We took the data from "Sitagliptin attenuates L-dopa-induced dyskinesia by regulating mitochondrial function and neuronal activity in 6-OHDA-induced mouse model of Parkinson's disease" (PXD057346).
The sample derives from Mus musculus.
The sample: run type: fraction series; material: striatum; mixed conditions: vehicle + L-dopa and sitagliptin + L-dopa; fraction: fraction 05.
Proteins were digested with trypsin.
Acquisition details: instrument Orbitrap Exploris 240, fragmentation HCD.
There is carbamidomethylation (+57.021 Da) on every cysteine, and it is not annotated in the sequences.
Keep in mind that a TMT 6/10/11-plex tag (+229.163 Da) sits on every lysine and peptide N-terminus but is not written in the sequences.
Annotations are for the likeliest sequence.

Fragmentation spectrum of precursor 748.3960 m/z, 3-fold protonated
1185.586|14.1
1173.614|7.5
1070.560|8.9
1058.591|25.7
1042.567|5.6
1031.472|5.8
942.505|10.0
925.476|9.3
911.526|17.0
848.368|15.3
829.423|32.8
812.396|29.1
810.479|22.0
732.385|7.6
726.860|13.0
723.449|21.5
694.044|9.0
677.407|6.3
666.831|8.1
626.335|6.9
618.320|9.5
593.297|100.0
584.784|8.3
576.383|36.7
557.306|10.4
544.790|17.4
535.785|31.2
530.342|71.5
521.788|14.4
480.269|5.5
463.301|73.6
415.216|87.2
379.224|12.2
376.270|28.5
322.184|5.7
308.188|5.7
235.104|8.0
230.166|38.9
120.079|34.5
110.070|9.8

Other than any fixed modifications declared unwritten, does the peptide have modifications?
Yes, the peptide carries deamidation on N8.

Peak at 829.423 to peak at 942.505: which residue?
Difference 113.082, in line with leucine or isoleucine (L/I) (residue mass 113.084).

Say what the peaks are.
y1 +K = 376.270; y2 +S = 463.301; y3 +I = 576.383; y4 +F = 723.449; y5 +S = 810.479; y6 +T = 911.526; y7 +F = 1058.591; y8 +N[Deamidated] = 1173.614; b3^2 +QRE = 322.184; b5 +AD = 829.423; b5^2 = 415.216; b6 +I = 942.505; b7 +Q = 1070.560; b7^2 = 535.785; b8 +N[Deamidated] = 1185.586; b8^2 = 593.297; b9^2 +F = 666.831; b3-NH3 = 626.335; b5-NH3 = 812.396; b6-NH3 = 925.476; b8-NH3^2 = 584.784; a7 = 1042.567; internal-SF = 235.104; F immonium = 120.079; whole tag = 230.166

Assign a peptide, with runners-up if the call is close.
QREADIQN[Deamidated]FTSFISK
Match confidence: secure